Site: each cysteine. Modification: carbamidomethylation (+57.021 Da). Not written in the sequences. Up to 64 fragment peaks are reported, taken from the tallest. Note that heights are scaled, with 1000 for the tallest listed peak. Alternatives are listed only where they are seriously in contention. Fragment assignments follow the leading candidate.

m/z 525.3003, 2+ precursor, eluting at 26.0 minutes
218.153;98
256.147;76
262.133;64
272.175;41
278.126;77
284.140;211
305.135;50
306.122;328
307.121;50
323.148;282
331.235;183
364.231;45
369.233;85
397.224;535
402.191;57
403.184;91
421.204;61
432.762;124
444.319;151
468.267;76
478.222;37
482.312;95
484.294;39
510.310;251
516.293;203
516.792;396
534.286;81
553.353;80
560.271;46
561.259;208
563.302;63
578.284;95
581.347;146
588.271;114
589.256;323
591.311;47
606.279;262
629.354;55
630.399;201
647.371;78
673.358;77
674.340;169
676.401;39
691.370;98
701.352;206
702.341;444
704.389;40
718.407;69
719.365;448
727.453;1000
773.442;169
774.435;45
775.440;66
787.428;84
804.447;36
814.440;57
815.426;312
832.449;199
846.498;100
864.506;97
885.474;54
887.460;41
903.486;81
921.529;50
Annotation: y2 218.153 | internal PW-CO 256.147 | internal PW 284.140 | b3-H2O 305.135 | b3-NH3 306.122 | b3 323.148 | y3 331.235 | y6 2+ 364.231 | internal PWL 397.224 | b4-H2O 402.191 | y7 2+ 432.762 | y4 444.319 | internal GHPW 478.222 | internal WLLA 484.294 | internal PWLL 510.310 | precursor-H2O 2+ 516.293 | precursor-NH3 2+ 516.792 | internal HPWL 534.286 | a5 578.284 | internal PWLLA 581.347 | b5-H2O 588.271 | b5-NH3 589.256 | b5 606.279 | y5 630.399 | a6 691.370 | b6-H2O 701.352 | b6-NH3 702.341 | b6 719.365 | y6 727.453 | b7-H2O 814.440 | b7-NH3 815.426 | b7 832.449 | y7 864.506 | b8-H2O 885.474 | b8 903.486 | y8 921.529
Peptide call: QGHPWLLAK (prob. 99%)
Calculated mass: 1048.5818 Da | Bonds covered: 8 of 8 | Measured neutral mass: 1048.586 Da

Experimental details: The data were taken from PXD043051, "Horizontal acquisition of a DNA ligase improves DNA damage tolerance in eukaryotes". Origin (species): Adineta vaga. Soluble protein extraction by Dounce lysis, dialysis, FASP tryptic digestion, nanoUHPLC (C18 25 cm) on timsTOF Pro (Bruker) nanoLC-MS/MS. The sample: material: whole animal soluble protein extract. Cleaved with trypsin. Run on timsTOF Pro.